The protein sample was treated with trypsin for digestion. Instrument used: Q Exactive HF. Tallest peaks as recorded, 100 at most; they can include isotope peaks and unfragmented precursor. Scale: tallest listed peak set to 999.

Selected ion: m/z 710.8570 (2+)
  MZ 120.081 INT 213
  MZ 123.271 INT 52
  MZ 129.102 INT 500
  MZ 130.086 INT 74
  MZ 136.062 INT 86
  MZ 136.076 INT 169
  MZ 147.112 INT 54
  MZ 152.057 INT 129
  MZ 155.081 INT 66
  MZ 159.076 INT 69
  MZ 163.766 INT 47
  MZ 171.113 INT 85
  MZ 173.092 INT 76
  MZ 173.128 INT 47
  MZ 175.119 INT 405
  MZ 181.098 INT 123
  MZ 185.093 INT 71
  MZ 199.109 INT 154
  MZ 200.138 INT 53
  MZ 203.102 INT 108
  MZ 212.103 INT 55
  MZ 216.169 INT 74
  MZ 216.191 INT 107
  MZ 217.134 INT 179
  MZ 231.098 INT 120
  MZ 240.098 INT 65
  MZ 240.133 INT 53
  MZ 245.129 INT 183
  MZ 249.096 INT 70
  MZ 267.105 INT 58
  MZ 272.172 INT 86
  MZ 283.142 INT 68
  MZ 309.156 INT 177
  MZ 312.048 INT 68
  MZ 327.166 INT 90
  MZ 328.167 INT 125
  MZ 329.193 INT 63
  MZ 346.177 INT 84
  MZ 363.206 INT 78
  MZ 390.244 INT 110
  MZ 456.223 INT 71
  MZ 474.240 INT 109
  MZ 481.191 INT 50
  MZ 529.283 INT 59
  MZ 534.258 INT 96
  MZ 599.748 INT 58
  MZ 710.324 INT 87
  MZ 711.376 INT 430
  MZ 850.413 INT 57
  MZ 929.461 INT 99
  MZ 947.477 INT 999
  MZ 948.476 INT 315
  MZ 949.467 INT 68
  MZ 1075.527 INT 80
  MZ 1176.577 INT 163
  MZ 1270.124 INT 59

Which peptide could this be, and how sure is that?
1. FPTQPTTEESKR | firm

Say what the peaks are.
120.081 imm F | 171.113 PT-CO internal | 175.119 y1 | 181.098 PT-H2O internal | 185.093 TT-H2O internal | 199.109 PT internal | 203.102 TT internal | 217.134 a2 | 231.098 TE internal | 245.129 b2 | 309.156 PTQ-H2O internal | 327.166 PTQ internal | 328.167 b3-H2O | 346.177 b3 | 390.244 y3 | 456.223 b4-H2O | 474.240 b4 | 850.413 y7 | 929.461 y8-H2O | 947.477 y8 | 948.476 y8 isotope | 1075.527 y9 | 1176.577 y10